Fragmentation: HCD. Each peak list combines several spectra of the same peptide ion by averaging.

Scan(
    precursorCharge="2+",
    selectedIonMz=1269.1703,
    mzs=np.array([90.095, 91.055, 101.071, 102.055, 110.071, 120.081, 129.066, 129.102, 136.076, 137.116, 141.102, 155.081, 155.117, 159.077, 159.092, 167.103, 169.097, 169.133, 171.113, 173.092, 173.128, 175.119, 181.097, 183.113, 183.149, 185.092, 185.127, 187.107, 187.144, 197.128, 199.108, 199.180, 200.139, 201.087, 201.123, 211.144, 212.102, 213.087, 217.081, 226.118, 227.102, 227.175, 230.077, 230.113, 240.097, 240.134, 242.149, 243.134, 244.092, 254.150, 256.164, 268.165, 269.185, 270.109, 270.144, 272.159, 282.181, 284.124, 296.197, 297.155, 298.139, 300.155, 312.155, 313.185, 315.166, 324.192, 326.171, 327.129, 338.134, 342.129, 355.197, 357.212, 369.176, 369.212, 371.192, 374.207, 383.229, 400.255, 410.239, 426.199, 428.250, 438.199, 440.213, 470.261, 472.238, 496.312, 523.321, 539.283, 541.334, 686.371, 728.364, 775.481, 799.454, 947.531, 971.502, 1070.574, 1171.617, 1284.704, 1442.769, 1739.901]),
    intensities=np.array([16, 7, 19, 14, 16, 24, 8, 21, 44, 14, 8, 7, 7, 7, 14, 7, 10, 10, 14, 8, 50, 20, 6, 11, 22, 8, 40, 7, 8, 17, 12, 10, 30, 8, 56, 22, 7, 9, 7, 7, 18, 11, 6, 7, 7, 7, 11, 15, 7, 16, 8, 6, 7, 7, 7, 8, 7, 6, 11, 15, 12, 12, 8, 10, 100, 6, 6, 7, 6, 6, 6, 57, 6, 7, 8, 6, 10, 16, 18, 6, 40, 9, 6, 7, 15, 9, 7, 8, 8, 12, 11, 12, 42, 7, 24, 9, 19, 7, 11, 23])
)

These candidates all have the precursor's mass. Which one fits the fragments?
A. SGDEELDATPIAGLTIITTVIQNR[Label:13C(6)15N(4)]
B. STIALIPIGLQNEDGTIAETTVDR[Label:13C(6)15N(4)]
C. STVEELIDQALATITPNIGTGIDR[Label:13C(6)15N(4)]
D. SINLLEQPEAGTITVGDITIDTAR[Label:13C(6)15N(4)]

The answer is SINLLEQPEAGTITVGDITIDTAR[Label:13C(6)15N(4)], option D.

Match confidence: almost certain
Ions assigned: 101.071: immonium Q, 102.055: immonium E, 129.066: internal AG, 155.081: internal TA-18, 159.077: internal GT, 173.092: internal TA, 173.128: a2, 183.113: b2-18, 185.127: y1, 199.108: internal PE-28, 199.180: internal LL-28, 201.087: internal EA, 201.123: b2, 212.102: internal AGT-18, 217.081: internal DT, 226.118: internal QP, 227.102: internal PE, 227.175: internal LL, 230.113: internal AGT, 243.134: internal LE, 254.150: internal GTI-18, 256.164: y2, 272.159: internal GTI, 297.155: b3-18, 298.139: b3-17, 315.166: b3, 357.212: y3, 371.192: internal LEQ, 400.255: a4, 410.239: b4-18, 426.199: internal QPEA, 428.250: b4, 470.261: internal NLLE, 472.238: y4, 523.321: b5-18, 541.334: b5, 686.371: y6, 799.454: y7, 971.502: y9, 1070.574: y10, 1171.617: y11, 1284.704: y12, 1442.769: y14, 1739.901: y17